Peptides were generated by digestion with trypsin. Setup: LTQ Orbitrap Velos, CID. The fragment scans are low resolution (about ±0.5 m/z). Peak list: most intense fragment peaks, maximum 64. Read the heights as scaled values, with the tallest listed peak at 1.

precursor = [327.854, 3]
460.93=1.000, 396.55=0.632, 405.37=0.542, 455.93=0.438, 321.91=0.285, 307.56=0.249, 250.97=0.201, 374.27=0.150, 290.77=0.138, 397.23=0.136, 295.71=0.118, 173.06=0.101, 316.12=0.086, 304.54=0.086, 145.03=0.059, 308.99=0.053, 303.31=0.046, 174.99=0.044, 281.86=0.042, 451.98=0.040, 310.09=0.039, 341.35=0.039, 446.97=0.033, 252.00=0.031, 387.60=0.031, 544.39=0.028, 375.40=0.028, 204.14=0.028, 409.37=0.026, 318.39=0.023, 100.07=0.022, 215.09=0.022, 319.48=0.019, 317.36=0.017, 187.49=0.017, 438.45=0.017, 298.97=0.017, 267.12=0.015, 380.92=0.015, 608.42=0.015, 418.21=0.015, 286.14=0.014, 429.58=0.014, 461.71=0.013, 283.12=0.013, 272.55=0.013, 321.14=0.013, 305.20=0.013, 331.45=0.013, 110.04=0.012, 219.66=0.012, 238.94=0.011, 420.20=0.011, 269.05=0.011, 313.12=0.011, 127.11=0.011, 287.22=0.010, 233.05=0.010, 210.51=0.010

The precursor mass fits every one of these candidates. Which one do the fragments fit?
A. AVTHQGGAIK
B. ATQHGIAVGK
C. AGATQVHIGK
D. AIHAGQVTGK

Candidate B. b and y ions matched: 7 for A, 15 for B, 6 for C and 6 for D.

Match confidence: 99%
Fragment assignments: [(204.14, "y2"), (303.31, "y3"), (374.27, "y4"), (544.39, "y6"), (341.35, "y7++"), (405.37, "y8++"), (455.93, "y9++"), (173.06, "b2"), (295.71, "b6-H2O++"), (145.03, "a2"), (304.54, "b6++ or y9+++"), (321.91, "precursor-H2O+++"), (375.40, "y4 isotope")]